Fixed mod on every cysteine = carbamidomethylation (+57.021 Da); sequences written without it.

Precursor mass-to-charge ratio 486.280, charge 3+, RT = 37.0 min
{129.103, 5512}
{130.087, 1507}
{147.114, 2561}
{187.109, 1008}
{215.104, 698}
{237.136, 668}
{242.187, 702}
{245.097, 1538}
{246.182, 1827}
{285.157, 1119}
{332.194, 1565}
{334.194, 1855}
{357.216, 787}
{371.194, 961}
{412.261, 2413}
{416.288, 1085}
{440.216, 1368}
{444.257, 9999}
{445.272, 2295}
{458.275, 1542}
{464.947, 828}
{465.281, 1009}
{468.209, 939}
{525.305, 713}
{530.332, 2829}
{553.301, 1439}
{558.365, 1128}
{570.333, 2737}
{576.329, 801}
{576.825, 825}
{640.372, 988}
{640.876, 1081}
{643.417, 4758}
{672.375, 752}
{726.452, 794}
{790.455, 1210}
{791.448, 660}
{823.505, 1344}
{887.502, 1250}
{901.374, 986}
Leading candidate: IKDVNPM(ox)INGIVK
Assignment confidence: 99%
Other candidates: n/a
Modifications: oxidation on M7
Formula: C64H113N17O19S
Theoretical neutral mass: 1455.8119 Da
Organism: Homo sapiens
Precursor neutral mass: 1455.818 Da
Residues whose order the peaks leave open: V4-N5, G10-I11
Annotated peaks: y1-H2O = 129.103 | y1-NH3 = 130.087 | y1 = 147.114 | DV-CO internal = 187.109 | DV internal = 215.104 | b2 = 242.187 | PM(ox) internal = 245.097 | y2 = 246.182 | ING internal = 285.157 | b6++ = 334.194 | b3 = 357.216 | y4 = 416.288 | y8++ = 444.257 | prec-CH4SO+++ = 464.947 | prec-CH4SO+++ 13C = 465.281 | y5 = 530.332 | b5-NH3 = 553.301 | y12-CH4SO++ = 640.372 | y12-CH4SO++ 13C = 640.876 | y6 = 643.417 | y12++ = 672.375 | y7-CH4SO = 726.452 | y7 = 790.455 | y8-CH4SO = 823.505 | y8 = 887.502

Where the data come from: Biological source: Homo sapiens. The digesting enzyme was trypsin. Spectra were acquired by HCD fragmentation.